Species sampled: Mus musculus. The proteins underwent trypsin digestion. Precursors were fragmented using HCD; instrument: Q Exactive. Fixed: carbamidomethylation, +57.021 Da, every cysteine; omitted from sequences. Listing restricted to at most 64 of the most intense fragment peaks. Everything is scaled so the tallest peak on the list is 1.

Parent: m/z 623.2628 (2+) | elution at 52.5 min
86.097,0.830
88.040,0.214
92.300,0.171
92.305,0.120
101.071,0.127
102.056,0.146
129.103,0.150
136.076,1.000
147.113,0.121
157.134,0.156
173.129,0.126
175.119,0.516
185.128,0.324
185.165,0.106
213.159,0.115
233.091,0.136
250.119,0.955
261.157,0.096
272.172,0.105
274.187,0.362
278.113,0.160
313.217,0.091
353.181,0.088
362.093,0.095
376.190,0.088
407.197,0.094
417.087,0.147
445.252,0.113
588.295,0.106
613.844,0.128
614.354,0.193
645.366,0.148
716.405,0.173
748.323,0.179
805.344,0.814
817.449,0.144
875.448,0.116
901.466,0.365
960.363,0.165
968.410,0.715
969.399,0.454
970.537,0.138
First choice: NYYGCGQMPR
Posterior probability: 0.99
Mass error: +3.5 ppm | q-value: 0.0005 | Neutral mass: 1244.511 Da
Explained peaks: 101.07: Imm-Q, 136.08: Imm-Y, 175.12: y1, 250.12: a2, 272.17: y2, 278.11: b2, 588.30: y5, 748.32: y6, 805.34: y7, 968.41: y8